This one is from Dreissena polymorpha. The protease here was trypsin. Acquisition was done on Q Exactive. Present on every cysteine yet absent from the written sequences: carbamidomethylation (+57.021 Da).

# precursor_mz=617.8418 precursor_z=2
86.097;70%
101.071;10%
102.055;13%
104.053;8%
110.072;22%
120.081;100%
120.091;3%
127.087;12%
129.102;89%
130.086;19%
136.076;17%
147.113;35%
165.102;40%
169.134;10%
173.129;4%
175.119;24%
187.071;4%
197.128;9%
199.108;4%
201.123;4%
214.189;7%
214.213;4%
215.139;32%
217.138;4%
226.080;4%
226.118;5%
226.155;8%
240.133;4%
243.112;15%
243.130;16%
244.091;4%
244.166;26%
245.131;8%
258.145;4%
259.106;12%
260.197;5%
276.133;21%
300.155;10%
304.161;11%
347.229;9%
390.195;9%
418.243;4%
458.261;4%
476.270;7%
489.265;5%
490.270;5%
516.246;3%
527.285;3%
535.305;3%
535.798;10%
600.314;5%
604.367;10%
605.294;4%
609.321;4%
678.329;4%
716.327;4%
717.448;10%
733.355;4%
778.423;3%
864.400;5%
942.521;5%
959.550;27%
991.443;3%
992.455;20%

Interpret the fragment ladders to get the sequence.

With m/z 617.8418 and charge 2+, the precursor has a neutral mass of 1233.669 Da.

Here is the y series, read from the C-terminus and starting from water plus a proton (19.018):
y1 147.113: +128.095 = K
y2 260.197: +113.084 = L/I
y3 347.229: +87.032 = S
y4 476.270: +129.041 = E
y5 604.367: +128.097 = K
y6 717.448: +113.081 = L/I
y8 959.550: +242.102 = a gap that could be N + Q
Delta (MH+ - last y): 275.13 = a gap that could be F + Q, or K + M(+15.99)

Partial sequence: {275.13}{242.102}LKESLK. Mass does not tell L from I, so L stands for either.

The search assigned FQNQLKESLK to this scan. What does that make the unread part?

FQ accounts for the 275.13 gap (calc. 275.127).
NQ accounts for the 242.102 gap (calc. 242.102).
The whole peptide comes to 1233.672 Da, against 1233.669 measured.

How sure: high
Peak assignments: 86.097: immonium L/I | 101.071: immonium Q | 102.055: immonium E | 120.081: immonium F | 129.102: y1-H2O | 130.086: y1-NH3 | 147.113: y1 | 173.129: internal SL-CO | 201.123: internal SL | 240.133: internal KE-H2O | 258.145: internal KE | 259.106: b2-NH3 | 260.197: y2 | 276.133: b2 | 347.229: y3 | 458.261: y4-H2O | 476.270: y4 | 535.305: y9-H2O²⁺ | 535.798: y9-NH3²⁺ | 604.367: y5 | 717.448: y6 | 942.521: y8-NH3 | 959.550: y8